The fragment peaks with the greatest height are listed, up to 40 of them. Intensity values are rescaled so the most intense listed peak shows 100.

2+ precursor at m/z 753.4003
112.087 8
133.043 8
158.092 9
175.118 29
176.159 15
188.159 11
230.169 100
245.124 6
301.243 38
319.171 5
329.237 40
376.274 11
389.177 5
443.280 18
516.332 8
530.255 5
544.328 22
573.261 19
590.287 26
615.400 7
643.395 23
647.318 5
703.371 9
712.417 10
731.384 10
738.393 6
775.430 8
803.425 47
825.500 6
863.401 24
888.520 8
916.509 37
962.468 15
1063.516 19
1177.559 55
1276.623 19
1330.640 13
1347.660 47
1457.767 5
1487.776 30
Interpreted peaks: 175.118 y1 +R; 319.171 y3 +GS; 590.287 y6 +PSS; 703.371 y7 +L; 863.401 y8 +C[Carbamidomethyl]; 962.468 y9 +V; 1063.516 y10 +T; 1177.559 y11 +N; 329.237 b1 +[TMT6plex]-V; 443.280 b2 +N; 544.328 b3 +T; 643.395 b4 +V; 803.425 b5 +C[Carbamidomethyl]; 916.509 b6 +L; 158.092 y1-NH3; 245.124 y2-NH3; 389.177 y4-NH3; 573.261 y6-NH3; 301.243 a1; 516.332 a3; 615.400 a4; 775.430 a5; 888.520 a6; 112.087 Imm-R-NH3; 133.043 Imm-C(cam); 230.169 tag ion
Shortlist:
#1 [TMT6plex]-VNTVC[Carbamidomethyl]LPSSGSR | almost certain
Formula: C59[13C]4H109N18[15N]O21S
Calculated mass: 1504.7871 Da

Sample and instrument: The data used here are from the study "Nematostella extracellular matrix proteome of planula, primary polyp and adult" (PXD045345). Taxon: Nematostella vectensis. Conditions of this sample: material: decellularized mesoglea (extracellular matrix). Proteolytic enzyme: trypsin. The mass spectrometer used for acquisition was Q Exactive.